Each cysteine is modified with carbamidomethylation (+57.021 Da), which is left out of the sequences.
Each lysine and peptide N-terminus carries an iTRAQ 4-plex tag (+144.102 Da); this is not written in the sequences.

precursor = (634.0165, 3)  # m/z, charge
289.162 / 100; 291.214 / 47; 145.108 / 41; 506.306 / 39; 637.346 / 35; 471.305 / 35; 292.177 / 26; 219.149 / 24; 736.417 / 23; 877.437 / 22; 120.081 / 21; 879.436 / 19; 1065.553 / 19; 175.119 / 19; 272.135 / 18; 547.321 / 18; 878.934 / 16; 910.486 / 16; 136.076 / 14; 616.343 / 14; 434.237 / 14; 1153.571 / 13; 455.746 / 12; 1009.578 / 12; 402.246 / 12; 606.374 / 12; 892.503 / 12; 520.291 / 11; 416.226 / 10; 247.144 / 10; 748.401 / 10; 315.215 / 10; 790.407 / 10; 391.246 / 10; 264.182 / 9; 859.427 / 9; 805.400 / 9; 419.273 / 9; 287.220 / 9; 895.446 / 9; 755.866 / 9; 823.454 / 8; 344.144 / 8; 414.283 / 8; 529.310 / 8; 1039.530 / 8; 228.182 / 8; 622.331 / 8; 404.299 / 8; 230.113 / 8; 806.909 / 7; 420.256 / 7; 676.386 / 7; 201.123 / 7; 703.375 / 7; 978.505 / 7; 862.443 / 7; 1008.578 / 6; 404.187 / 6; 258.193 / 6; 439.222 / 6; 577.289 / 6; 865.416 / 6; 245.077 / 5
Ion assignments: 291.214 = y1; 419.273 = y2; 506.306 = y3; 637.346 = y4; 736.417 = y5; 892.503 = y7; 434.237 = b3; 547.321 = b4; 895.446 = b8; 1065.553 = b10; 402.246 = y2-NH3; 416.226 = b3-H2O; 529.310 = b4-H2O; 616.343 = b5-H2O; 703.375 = b6-H2O; 790.407 = b7-H2O; 877.437 = b8-H2O; 145.108 = intact tag
Plausible peptides:
* TSTISSSSLGVVMSQK, very high, 99%
Modified residues: only the fixed ones | Precursor mass error: +2.6 ppm | Explained intensity: 37% | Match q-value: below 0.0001 | Order not shown by the fragments: T1-T3

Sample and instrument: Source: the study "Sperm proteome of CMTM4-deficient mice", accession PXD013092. organism=Mus musculus. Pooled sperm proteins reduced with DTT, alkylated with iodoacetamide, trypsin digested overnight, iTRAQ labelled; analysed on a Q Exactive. Sample details: material: sperm; itraq mix: Cmtm4 knockout and wild type. Digestion protease: trypsin. Which instrument? Q Exactive.